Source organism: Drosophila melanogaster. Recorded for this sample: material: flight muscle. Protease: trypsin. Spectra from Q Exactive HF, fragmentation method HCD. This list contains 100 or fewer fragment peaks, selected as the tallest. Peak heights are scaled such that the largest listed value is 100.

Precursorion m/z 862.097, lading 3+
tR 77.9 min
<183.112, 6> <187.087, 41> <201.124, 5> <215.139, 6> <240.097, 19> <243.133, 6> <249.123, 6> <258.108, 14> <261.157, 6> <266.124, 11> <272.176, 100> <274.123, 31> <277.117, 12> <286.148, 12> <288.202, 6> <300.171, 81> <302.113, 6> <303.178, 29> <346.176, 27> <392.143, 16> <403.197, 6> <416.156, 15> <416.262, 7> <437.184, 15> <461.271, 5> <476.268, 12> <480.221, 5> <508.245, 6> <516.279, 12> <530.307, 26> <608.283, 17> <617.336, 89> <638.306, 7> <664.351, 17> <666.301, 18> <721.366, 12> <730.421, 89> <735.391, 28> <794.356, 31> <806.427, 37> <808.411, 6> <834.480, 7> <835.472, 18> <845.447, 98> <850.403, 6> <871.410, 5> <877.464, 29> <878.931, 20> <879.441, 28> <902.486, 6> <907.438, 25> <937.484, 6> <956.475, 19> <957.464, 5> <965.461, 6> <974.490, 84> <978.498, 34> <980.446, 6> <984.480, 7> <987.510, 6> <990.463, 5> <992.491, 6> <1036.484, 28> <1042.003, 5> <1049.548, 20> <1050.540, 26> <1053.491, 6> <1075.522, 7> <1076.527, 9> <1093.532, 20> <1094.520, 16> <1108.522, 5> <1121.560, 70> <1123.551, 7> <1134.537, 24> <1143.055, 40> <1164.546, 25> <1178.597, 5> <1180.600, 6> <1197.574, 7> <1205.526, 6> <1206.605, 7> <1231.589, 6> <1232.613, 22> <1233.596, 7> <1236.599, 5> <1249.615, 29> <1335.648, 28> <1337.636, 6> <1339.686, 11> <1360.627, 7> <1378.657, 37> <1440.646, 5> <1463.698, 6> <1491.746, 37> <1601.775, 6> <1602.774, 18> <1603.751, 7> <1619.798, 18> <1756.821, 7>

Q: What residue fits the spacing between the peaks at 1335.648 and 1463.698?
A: For a gap of 128.050, the match is glutamine (Q), with residue mass 128.059.

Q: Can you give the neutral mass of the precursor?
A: A neutral mass of 2583.269 Da follows from (m/z − 1.00728) × 3.

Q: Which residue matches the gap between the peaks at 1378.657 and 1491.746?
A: gap=113.089; residue=leucine or isoleucine (L/I); residue mass=113.084

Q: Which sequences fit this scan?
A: LWWDNLHQLEQFEDLSNIQR (90%)

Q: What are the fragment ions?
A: 183.112 [LS-H2O internal]; 201.124 [LS internal]; 215.139 [LE-CO internal]; 240.097 [EQ-H2O internal]; 243.133 [LE internal]; 249.123 [FE-CO internal]; 258.108 [EQ internal]; 266.124 [HQ internal]; 272.176 [a2]; 277.117 [FE internal]; 286.148 [y2-NH3]; 300.171 [b2]; 302.113 [WD internal]; 303.178 [y2]; 392.143 [FED internal]; 416.156 [WDN internal]; 416.262 [y3]; 480.221 [DNLH internal]; 530.307 [y4]; 617.336 [y5]; 730.421 [y6]; 845.447 [y7]; 878.931 [y14++]; 956.475 [y8-H2O]; 957.464 [y8-NH3]; 965.461 [b7]; 974.490 [y8]; 992.491 [y16++]; 1093.532 [b8]; 1121.560 [y9]; 1134.537 [y18-NH3++]; 1143.055 [y18++]; 1206.605 [b9]; 1249.615 [y10]; 1335.648 [b10]; 1378.657 [y11]; 1463.698 [b11]; 1491.746 [y12]; 1602.774 [y13-NH3]; 1619.798 [y13]

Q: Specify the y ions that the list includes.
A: y2, y3, y4, y5, y6, y7, y8, y9, y10, y11, y12, y13, y14, y16 and y18.